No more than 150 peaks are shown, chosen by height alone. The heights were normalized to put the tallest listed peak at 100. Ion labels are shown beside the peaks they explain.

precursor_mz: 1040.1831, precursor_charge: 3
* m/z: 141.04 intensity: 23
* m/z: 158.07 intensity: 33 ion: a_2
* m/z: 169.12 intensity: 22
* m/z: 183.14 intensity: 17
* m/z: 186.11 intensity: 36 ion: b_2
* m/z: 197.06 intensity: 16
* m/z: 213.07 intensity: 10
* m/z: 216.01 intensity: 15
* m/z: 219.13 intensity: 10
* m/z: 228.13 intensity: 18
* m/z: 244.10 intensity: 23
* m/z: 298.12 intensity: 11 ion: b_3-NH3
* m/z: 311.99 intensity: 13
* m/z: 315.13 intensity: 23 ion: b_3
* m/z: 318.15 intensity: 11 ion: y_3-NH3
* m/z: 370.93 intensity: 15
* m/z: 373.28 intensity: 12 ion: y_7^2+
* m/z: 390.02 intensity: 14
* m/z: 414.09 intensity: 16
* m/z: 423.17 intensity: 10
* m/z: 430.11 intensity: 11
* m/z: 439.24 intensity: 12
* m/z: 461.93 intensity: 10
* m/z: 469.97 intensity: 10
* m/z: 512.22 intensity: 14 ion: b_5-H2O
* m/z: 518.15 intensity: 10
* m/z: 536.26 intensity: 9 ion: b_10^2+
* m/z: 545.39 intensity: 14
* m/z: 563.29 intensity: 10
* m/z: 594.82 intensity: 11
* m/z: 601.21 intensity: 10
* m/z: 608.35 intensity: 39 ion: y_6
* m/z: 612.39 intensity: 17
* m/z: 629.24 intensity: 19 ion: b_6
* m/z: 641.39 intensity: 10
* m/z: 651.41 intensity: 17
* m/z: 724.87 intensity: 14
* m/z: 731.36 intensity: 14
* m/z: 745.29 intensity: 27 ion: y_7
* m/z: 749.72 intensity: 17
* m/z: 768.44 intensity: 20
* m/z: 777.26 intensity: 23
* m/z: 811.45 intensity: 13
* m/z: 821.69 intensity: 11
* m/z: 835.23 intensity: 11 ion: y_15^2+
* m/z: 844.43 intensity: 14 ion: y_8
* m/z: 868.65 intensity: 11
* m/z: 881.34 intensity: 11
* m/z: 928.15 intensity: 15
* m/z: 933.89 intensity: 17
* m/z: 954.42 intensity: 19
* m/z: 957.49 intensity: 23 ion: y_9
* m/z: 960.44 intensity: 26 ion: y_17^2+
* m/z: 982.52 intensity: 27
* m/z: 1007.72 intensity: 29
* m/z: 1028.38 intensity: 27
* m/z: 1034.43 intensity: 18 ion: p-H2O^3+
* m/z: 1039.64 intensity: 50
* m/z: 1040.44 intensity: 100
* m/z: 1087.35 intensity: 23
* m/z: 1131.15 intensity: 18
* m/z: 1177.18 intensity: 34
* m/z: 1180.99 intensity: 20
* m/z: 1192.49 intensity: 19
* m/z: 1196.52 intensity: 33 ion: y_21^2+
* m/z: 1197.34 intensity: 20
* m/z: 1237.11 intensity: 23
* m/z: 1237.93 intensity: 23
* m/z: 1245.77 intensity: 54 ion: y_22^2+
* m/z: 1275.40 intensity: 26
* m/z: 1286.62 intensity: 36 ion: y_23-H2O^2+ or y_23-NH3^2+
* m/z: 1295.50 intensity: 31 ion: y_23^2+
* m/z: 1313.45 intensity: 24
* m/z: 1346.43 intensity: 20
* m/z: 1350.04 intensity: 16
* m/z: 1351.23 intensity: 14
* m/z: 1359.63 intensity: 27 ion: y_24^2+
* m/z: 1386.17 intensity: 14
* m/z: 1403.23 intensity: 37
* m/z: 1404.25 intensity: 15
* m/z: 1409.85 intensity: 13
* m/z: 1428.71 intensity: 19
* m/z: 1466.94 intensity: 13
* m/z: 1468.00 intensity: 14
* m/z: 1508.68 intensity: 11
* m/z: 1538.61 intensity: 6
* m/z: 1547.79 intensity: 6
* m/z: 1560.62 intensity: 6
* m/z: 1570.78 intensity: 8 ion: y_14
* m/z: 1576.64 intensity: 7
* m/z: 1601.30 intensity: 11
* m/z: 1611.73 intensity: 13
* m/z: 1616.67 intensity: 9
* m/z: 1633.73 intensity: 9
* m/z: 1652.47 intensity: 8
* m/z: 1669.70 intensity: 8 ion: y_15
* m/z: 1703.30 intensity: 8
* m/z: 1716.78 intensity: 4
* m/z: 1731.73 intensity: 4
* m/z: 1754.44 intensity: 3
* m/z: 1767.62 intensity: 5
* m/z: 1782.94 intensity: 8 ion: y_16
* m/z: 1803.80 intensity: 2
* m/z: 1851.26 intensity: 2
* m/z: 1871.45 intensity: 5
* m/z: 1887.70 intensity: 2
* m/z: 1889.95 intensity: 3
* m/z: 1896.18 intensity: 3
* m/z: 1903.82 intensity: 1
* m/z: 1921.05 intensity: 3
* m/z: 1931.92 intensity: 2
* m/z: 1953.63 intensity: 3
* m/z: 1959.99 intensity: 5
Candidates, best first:
#1 NAESQVVETLQHLVQNNQELVHGESTSK: 0.99
Chemical formula: C130H212N40O49
Monoisotopic mass: 3117.5327 Da
Precursor mass error: -1.7 ppm
Explained intensity: 29%
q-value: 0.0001

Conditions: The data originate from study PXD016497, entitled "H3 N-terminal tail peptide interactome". Derived from Xenopus laevis. The sample: material: egg extract; extract: biotinylated H3.3 N-terminal tail peptide pull-down, streptavidin beads. Digest: trypsin. Instrument: Orbitrap Fusion; fragmentation: HCD. Fragments were measured at unit resolution, so match them within 0.5 m/z.